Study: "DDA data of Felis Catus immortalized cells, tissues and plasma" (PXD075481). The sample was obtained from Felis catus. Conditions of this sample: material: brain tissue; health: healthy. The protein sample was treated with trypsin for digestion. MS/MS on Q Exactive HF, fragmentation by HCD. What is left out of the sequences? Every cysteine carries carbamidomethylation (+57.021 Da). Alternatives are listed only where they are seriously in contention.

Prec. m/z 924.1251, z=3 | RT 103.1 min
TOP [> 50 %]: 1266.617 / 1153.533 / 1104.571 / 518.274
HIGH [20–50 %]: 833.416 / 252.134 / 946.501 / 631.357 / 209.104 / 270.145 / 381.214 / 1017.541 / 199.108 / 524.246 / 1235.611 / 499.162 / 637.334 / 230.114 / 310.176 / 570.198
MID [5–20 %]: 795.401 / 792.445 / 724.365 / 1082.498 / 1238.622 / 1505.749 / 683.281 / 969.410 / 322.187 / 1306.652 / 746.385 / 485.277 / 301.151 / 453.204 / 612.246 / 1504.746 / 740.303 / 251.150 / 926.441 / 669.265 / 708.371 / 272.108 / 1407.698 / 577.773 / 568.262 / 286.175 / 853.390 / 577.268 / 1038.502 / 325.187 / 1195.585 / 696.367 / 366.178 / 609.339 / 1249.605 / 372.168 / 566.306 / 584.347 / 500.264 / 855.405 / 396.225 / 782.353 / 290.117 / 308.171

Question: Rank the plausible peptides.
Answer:
1) ALTQAVAHMDDLPTAMSALSDLHAYK | 0.99

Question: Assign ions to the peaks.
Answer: b12 (1266.617), b11 (1153.533), y10 (1104.571), y4 (518.274), y7 (833.416), int(PTA-H2O) (252.134), y8 (946.501), y5 (631.357), int(AH) (209.104), int(PTA) (270.145), y3 (381.214), y9 (1017.541), int(PT) (199.108), y11 (1235.611), int(HMDD) (499.162), int(TQ) (230.114), y2 (310.176), b8 (792.445), a12 (1238.622), y14 iso1 (1505.749), int(LHA) (322.187), y12 (1306.652), y6 (746.385), b5 (485.277), int(TQA) (301.151), y14 (1504.746), int(LH) (251.150), int(AMS-H2O) (272.108), y13 (1407.698), b11^2 iso1 (577.773), b11-H2O^2 (568.262), b3 (286.175), b11^2 (577.268), b10 (1038.502), b23^2 (1195.585), int(DLH) (366.178), int(HAY) (372.168), b6 (584.347), y9-H2O^2 (500.264), b4-H2O (396.225), int(AMS) (290.117), int(VAH) (308.171)

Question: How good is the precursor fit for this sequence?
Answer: Since the calculated m/z is 924.1228, the error works out to +2.5 ppm.

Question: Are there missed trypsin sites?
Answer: The peptide contains none.

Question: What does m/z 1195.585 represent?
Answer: You are looking at b23^2 at m/z 1195.585, which corresponds to the first 23 residues (ALTQAVAHMDDLPTAMSALSDLH), charge 2+.